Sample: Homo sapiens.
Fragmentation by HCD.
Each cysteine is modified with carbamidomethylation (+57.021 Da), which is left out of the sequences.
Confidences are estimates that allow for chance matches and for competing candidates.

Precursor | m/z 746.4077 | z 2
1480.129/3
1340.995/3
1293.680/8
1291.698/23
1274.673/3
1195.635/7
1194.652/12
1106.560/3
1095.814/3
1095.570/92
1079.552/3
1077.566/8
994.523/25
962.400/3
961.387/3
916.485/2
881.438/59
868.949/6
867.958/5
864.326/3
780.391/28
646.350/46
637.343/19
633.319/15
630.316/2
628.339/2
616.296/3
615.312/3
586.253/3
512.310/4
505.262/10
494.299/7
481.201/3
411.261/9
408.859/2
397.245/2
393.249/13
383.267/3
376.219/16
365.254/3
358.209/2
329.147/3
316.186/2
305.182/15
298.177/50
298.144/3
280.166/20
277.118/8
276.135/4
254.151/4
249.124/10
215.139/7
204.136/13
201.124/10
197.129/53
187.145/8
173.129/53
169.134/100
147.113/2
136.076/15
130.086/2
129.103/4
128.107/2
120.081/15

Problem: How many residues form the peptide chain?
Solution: 14 residues in total.

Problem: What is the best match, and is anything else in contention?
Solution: SIPVTLTFQEATGK
Confidence: 99%

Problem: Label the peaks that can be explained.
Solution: 120.081 [Imm-F], 129.103 [y_1-H2O], 130.086 [y_1-NH3], 147.113 [y_1], 169.134 [internal-PV-CO], 173.129 [a_2], 187.145 [internal-TL-CO], 197.129 [internal-PV], 201.124 [b_2], 204.136 [y_2], 215.139 [internal-TL], 249.124 [internal-TF], 276.135 [internal-FQ], 280.166 [b_3-H2O], 298.177 [b_3], 305.182 [y_3], 316.186 [internal-TLT], 329.147 [internal-QEA], 358.209 [y_4-H2O], 376.219 [y_4], 397.245 [b_4], 411.261 [internal-IPVT], 505.262 [y_5], 512.310 [internal-PVTLT], 615.312 [y_6-H2O], 616.296 [y_6-NH3], 633.319 [y_6], 637.343 [y_12-H2O(2+)], 646.350 [y_12(2+)], 780.391 [y_7], 881.438 [y_8], 994.523 [y_9], 1077.566 [y_10-H2O], 1095.570 [y_10], 1274.673 [y_12-NH3], 1291.698 [y_12]

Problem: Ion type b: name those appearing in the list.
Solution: b2, b3 and b4.

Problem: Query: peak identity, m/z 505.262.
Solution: That peak, m/z 505.262, is y_5: the last 5 residues (EATGK), charge 1+.